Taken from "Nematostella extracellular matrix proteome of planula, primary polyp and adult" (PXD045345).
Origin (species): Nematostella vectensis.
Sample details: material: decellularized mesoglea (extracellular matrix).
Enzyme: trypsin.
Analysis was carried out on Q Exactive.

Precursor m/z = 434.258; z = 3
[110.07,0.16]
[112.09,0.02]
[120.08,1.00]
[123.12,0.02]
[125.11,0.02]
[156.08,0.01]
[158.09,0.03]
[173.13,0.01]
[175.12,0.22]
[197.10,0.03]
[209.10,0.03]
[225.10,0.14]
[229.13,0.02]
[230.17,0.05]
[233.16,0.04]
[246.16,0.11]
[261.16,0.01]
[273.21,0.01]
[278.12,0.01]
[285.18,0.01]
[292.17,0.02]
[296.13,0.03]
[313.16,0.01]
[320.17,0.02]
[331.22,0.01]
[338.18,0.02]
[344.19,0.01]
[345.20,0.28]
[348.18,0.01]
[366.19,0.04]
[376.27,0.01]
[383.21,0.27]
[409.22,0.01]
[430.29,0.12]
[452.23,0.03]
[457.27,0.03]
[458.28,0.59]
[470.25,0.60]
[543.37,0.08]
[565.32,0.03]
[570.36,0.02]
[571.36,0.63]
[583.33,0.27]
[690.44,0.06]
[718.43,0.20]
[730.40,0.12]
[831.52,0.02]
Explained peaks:
| m/z | ion |
|---|---|
| 175.12 | y1+ +R |
| 246.16 | y2+ +A |
| 383.21 | y3+ +H |
| 470.25 | y4+ +S |
| 583.33 | y5+ +L |
| 292.17 | y5++ |
| 730.40 | y6+ +F |
| 345.20 | b1+ +[TMT6plex]-D |
| 458.28 | b2+ +L |
| 571.36 | b3+ +L |
| 718.43 | b4+ +F |
| 831.52 | b5+ +L |
| 158.09 | y1-NH3+ |
| 229.13 | y2-NH3+ |
| 366.19 | y3-NH3+ |
| 452.23 | y4-H2O+ |
| 565.32 | y5-H2O+ |
| 430.29 | a2+ |
| 543.37 | a3+ |
| 690.44 | a4+ |
| 197.10 | int(SH-CO) |
| 209.10 | int(HA) |
| 225.10 | int(SH) |
| 233.16 | int(LF-CO) |
| 261.16 | int(LF) |
| 278.12 | int(SHA-H2O) |
| 296.13 | int(SHA) |
| 320.17 | int(LSH-H2O) |
| 338.18 | int(LSH) |
| 409.22 | int(LSHA) |
| 110.07 | immonium H |
| 112.09 | immonium R-NH3 |
| 120.08 | immonium F |
| 230.17 | whole tag |
Sequence: [TMT6plex]-DLLFLSHAR [0.99]
Elemental formula: C57[13C]4H98N15[15N]O15; Backbone bonds with an ion: 8 of 8; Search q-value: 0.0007; Protein match: guanylate cyclase (NEMVEDRAFT_v1g87698, A7RN72); Order not fixed by the main ion series: none